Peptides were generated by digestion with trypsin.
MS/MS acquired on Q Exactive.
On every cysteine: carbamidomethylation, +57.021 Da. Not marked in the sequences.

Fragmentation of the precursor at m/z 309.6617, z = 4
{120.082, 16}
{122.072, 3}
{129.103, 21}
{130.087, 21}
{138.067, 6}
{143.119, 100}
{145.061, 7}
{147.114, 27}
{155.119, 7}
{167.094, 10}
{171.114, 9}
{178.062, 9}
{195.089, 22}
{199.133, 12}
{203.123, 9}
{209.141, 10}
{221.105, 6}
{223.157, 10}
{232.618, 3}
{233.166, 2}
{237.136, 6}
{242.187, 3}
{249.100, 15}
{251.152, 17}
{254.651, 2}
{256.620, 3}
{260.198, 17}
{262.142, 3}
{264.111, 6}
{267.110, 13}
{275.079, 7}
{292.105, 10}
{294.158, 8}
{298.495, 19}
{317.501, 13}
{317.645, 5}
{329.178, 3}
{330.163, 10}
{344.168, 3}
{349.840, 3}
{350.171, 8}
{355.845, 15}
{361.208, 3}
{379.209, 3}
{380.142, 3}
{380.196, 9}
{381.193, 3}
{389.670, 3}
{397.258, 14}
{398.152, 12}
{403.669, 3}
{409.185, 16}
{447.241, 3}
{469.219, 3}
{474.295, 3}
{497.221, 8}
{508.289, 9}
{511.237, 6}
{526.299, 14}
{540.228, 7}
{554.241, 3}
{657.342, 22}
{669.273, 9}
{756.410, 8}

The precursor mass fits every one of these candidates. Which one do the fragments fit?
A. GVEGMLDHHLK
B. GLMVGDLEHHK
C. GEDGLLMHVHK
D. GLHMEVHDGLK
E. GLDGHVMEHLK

Answer: E (GLDGHVMEHLK). Ion matches (b and y): 7 for A, 3 for B, 1 for C, 4 for D and 13 for E.

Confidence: 0.99
Assignments:
143.119  a2
147.114  y1
657.342  y5
195.089  int GH
129.103  y1-H2O
130.087  y1-NH3
298.495  y7^3+
251.152  int HL
260.198  y2
409.185  int DGHV
249.100  int EH-H2O
355.845  y9^3+
526.299  y4
397.258  y3
317.501  y8^3+
267.110  int EH
398.152  int MEH
199.133  y3^2+
223.157  int HL-CO
209.141  int HV-CO
167.094  int GH-CO
508.289  y4-H2O
171.114  b2
380.196  int EHL
497.221  int HVME
294.158  int GHV
756.410  y6
237.136  int HV
511.237  int MEHL
242.187  y2-H2O
380.142  int MEH-H2O
329.178  y5^2+
447.241  y7^2+
254.651  y4-H2O^2+